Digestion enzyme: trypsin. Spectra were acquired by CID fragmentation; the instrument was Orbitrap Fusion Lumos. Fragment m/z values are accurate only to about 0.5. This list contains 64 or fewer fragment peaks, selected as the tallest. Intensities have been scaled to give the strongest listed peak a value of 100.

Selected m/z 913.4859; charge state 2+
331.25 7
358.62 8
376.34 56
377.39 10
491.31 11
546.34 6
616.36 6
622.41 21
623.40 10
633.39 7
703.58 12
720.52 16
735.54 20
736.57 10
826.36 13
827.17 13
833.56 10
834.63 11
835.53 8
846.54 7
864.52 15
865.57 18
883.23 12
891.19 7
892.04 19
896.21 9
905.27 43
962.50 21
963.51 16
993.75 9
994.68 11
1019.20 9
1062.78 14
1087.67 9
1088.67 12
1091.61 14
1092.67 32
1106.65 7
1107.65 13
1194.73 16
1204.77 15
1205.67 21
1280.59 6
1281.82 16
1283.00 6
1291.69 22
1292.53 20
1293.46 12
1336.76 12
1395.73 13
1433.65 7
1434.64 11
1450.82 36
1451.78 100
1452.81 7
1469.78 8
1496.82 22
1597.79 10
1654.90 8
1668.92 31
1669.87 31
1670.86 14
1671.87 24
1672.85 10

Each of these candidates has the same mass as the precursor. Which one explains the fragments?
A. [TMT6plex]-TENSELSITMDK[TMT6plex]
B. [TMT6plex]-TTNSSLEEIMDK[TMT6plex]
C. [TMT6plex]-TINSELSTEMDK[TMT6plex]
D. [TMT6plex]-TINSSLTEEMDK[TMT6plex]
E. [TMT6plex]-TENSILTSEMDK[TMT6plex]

Pick B, [TMT6plex]-TTNSSLEEIMDK[TMT6plex].

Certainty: near certain
Peak assignments: y1 at 376.34, b11 at 1450.82, b7 at 962.50, y3 at 622.41, y4 at 735.54, b5 at 720.52, b7 isotope at 963.51, b9 at 1204.77, y5 at 864.52, b8 at 1091.61, y7-18 at 1088.67, y2 at 491.31, b6 at 833.56, y3 isotope at 623.40, y1 isotope at 377.39, y4 isotope at 736.57, b4 at 633.39, b1 at 331.25, y7 at 1106.65, y5-18 at 846.54, b11-17 at 1433.65, b3 at 546.34, y9 at 1280.59, b4-17 at 616.36